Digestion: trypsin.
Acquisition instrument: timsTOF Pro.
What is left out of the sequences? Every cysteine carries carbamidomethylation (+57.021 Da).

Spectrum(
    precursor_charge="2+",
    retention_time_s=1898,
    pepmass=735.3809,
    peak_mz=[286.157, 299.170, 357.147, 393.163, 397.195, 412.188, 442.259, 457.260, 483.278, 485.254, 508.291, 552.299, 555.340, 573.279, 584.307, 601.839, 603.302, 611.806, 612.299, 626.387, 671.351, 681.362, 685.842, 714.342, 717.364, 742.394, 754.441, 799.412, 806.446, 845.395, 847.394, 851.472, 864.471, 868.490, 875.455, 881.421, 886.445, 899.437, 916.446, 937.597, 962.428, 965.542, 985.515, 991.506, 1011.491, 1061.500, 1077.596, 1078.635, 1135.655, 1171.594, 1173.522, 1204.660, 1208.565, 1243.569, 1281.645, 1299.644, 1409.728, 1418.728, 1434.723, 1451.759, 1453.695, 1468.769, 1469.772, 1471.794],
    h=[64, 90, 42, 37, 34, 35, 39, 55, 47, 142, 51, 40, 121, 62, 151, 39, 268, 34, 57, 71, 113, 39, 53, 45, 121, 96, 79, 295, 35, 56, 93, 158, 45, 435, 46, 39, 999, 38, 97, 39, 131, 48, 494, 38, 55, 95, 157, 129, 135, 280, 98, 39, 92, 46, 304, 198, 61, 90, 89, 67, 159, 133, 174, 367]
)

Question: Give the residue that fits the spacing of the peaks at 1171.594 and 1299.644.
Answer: Here the gap is 128.050, a match for glutamine (Q) with its residue mass of 128.059.

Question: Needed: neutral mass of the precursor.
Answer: Multiplying (m/z − 1.00728) by 2 gives a neutral mass of 1468.747 Da.

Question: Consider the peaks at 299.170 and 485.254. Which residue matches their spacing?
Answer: The spacing comes out at 186.084. That corresponds to tryptophan (W), residue mass 186.079.

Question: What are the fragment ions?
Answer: 508.291 is y4 | 742.394 is y6 | 886.445 is y8 | 985.515 is y9 | 1171.594 is y10 | 1299.644 is y11 | 685.842 is y12(2+) | 299.170 is b3 | 485.254 is b4 | 671.351 is b6 | 799.412 is b8 | 1281.645 is y11-H2O | 457.260 is a4

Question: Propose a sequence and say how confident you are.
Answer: VAQWVSGAYSFVR
Probability: 99%
Also possible: none

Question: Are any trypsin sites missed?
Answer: No site was missed.